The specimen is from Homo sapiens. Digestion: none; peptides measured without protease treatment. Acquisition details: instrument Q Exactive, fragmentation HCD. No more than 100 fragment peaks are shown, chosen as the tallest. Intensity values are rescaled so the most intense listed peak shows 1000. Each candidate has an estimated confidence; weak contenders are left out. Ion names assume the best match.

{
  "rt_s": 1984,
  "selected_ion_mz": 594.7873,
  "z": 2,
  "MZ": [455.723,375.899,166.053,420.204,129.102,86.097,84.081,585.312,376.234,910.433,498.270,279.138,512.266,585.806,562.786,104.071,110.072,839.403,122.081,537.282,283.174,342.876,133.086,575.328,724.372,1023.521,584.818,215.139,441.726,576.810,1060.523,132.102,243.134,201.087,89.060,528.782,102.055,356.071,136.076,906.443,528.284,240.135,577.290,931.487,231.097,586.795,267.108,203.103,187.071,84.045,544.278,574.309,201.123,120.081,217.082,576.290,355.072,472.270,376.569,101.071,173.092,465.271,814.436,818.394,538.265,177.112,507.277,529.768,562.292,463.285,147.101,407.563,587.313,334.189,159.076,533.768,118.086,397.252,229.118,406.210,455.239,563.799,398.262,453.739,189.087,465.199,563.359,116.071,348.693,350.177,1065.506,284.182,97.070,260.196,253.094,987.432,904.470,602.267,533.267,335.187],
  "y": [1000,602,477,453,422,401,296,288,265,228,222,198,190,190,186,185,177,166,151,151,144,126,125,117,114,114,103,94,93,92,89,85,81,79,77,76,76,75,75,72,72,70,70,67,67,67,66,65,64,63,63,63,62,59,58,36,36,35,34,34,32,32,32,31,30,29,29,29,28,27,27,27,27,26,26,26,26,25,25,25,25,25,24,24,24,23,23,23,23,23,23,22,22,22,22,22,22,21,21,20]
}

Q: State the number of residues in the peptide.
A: A total of 10 residues.

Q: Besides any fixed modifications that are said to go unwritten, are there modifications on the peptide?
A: Yes, it bears oxidation on M10.

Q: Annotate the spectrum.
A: 166.053 is y1 +M(ox) | 279.138 is y2 +I | 350.177 is y3 +A | 465.199 is y4 +D | 602.267 is y5 +H | 231.097 is b2 +TE | 587.313 is b5 +RSL | 724.372 is b6 +H | 839.403 is b7 +D | 420.204 is b7 2+ | 910.433 is b8 +A | 455.723 is b8 2+ | 1023.521 is b9 +I | 512.266 is b9 2+ | 215.139 is y2-CH4SO | 538.265 is y5-CH4SO | 203.103 is a2 | 562.786 is precursor-CH4SO 2+ | 84.045 is immonium E-H2O | 86.097 is immonium L/I | 102.055 is immonium E | 110.072 is immonium H

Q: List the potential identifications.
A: TERSLHDAIM(ox) 0.99

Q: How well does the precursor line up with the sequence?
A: The theoretical value, m/z 594.7875, yields a relative error of -0.4 ppm.

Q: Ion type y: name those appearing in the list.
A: y1, y2, y3, y4 and y5.

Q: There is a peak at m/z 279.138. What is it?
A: The peak at m/z 279.138 is assigned to y2, which represents the last 2 residues (IM), charge 1+.